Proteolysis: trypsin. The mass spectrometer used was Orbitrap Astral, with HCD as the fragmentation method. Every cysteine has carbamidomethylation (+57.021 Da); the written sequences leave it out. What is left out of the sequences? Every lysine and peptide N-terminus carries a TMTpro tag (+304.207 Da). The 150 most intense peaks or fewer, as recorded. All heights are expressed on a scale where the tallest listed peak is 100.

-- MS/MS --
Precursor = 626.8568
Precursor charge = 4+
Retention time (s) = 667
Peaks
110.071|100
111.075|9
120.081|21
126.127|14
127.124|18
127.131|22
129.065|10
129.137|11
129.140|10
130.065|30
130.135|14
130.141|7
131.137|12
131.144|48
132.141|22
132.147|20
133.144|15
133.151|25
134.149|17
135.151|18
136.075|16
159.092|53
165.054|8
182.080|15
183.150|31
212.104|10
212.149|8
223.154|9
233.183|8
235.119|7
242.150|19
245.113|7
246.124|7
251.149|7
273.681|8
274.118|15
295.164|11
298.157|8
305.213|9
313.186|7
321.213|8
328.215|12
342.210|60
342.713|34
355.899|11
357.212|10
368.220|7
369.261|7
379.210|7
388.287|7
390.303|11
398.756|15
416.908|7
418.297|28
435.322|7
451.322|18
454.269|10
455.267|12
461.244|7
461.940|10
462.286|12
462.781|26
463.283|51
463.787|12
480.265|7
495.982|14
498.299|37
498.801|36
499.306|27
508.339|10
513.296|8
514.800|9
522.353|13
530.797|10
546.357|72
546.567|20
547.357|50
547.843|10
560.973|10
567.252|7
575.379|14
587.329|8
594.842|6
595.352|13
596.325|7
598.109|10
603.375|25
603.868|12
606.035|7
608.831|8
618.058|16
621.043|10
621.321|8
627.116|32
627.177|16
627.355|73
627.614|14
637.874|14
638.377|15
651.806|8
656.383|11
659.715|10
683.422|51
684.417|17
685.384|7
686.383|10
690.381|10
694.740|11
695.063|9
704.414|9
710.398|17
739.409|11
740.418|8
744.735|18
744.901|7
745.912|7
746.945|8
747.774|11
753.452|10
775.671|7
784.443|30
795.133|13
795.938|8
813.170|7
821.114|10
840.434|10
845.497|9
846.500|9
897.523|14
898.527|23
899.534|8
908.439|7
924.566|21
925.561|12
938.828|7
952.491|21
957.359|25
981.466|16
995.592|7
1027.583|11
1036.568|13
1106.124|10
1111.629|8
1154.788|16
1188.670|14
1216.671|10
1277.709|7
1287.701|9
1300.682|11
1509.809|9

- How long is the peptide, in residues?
  Peptide length = 18 residues.

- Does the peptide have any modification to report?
  Modifications to report: none.

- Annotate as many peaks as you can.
  182.08 [y1+ +Y]; 295.16 [y2+ +I]; 685.38 [y5+ +RPH]; 784.44 [y6+ +V]; 897.52 [y7+ +L]; 1509.81 [y12+]; 418.30 [b1+ +L]; 546.36 [b2+ +Q]; 683.42 [b3+ +H]; 342.21 [b3++]; 398.76 [b4++ +I]; 924.57 [b5+ +Q]; 462.78 [b5++]; 995.59 [b6+ +A]; 498.30 [b6++]; 603.38 [b8++ +PL]; 454.27 [b5-NH3++]; 637.87 [b9-H2O++]; 638.38 [b9-NH3++]; 795.94 [b11-NH3++]; 390.30 [a1+]; 223.15 [int HI-CO]; 235.12 [int PH]; 242.15 [int IQ]; 246.12 [int SW-CO]; 251.15 [int HI]; 274.12 [int SW]; 313.19 [int IQA]; 369.26 [int LVR]; 379.21 [int QHI]; 110.07 [H immonium]; 136.08 [Y immonium]; 159.09 [W immonium]; 305.21 [whole tag]; 126.13 [reporter ion]; 127.12 [reporter ion]; 127.13 [reporter ion]; 129.14 [reporter ion]; 129.14 [reporter ion]; 130.14 [reporter ion]; 130.14 [reporter ion]; 131.14 [reporter ion]; 131.14 [reporter ion]; 132.14 [reporter ion]; 132.15 [reporter ion]; 133.14 [reporter ion]; 133.15 [reporter ion]; 134.15 [reporter ion]; 135.15 [reporter ion]; 111.08 [H immonium M+1]; 342.71 [b3++ M+1]; 498.80 [b6++ M+1]; 499.31 [b6++ M+2]; 547.36 [b2+ M+1]; 925.56 [b5+ M+1]

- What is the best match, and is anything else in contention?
  LQHIQAPLSWELVRPHIY
Assignment confidence: very strong, 99%

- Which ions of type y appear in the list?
  y1, y2, y5, y6, y7 and y12.

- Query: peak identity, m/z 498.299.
  m/z 498.299 is b6++: the first 6 residues (LQHIQA), charge 2+.

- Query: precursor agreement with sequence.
  Theoretical m/z = 626.8579, thus error = -1.7 ppm.

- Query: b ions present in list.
  b1, b2, b3, b4, b5, b6 and b8.